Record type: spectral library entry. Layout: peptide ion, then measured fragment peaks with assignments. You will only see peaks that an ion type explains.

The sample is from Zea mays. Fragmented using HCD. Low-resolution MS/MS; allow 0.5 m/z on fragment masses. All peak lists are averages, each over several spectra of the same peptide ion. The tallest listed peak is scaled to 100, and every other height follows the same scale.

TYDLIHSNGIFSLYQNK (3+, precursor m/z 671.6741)
(136.04 48) = Y immonium;(147.13 10) = y1;(237.15 100) = a2;(244.17 11) = y2-NH3;(261.21 25) = y2;
(265.13 11) = b2;(371.28 12) = y3-H2O;(372.24 21) = y3-NH3 or b6 2+;(380.19 16) = b3;(389.28 14) = y3;
(493.36 10) = b4;(501.41 8) = b9 2+;(535.41 11) = y9 2+ or y4-NH3;(552.40 43) = y4;(553.38 9) = y4 isotope;
(665.50 24) = y5;(704.64 20) = y12 2+;(735.41 8) = y6-NH3;(743.47 9) = b6;(752.47 46) = y6;
(753.49 16) = y6 isotope;(882.60 8) = y7-NH3;(899.57 46) = y7;(900.56 22) = y7 isotope;(1001.57 41) = b9;
(1002.56 18) = b9 isotope;(1114.63 17) = b10;(1115.65 8) = b10 isotope;(1270.72 11) = y11
Estimated confidence: 99%

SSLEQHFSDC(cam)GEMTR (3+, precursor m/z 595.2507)
(120.17 78) = F immonium;(147.08 97) = a2;(175.12 100) = y1;(377.12 38) = y6 2+;(407.12 57) = y3;
(536.15 25) = y4;(593.15 67) = y5;(620.42 87) = y10 2+;(748.94 26) = y12 2+;(753.20 72) = y6;
(754.28 38) = y6 isotope;(805.52 58) = y13 2+ or b14 2+;(849.35 27) = y14 2+;(868.26 39) = y7;(955.27 77) = y8;
(956.23 43) = y8 isotope;(1102.37 93) = y9;(1103.40 64) = y9 isotope
Estimated confidence: 99%

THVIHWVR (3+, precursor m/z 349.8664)
(158.12 13) = y1-NH3;(159.08 60) = W immonium;(175.12 82) = y1;(221.16 14) = b2-H2O;(239.15 59) = b2;
(257.19 15) = y2-NH3;(274.26 47) = y2;(299.29 34) = y4 2+;(320.25 10) = b3-H2O;(338.22 50) = b3;
(443.34 12) = y3-NH3;(460.32 100) = y3;(461.33 18) = y3 isotope;(597.42 38) = y4;(598.36 9) = y4 isotope;
(710.48 20) = y5;(809.53 7) = y6
Estimated confidence: 99%

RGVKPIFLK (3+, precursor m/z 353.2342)
(147.17 46) = y1;(157.18 14) = b3 2+;(186.22 7) = a2;(197.18 32) = b2-NH3;(214.18 26) = b2;
(242.26 6) = y2-H2O;(260.27 25) = y2;(269.75 21) = b5 2+;(285.26 100) = a3;(309.29 6) = y5 2+;
(313.28 38) = b3;(389.34 13) = y3-H2O;(407.33 28) = y3;(408.33 6) = y3 isotope;(441.38 51) = b4;
(520.44 12) = y4;(617.45 11) = y5
Estimated confidence: 99%

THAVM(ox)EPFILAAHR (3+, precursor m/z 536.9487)
(175.15 61) = y1;(239.18 20) = b2;(310.17 23) = b3;(383.26 39) = y3;(391.68 27) = b7 2+;
(409.31 21) = b4;(454.35 87) = y4;(518.54 28) = y9-H2O 2+;(556.34 22) = b5;(567.42 100) = y5;
(568.40 25) = y5 isotope;(680.53 42) = y6;(685.45 58) = b6;(686.46 30) = b6 isotope;(827.63 28) = y7;
(924.61 28) = y8;(929.51 48) = b8
Estimated confidence: 99%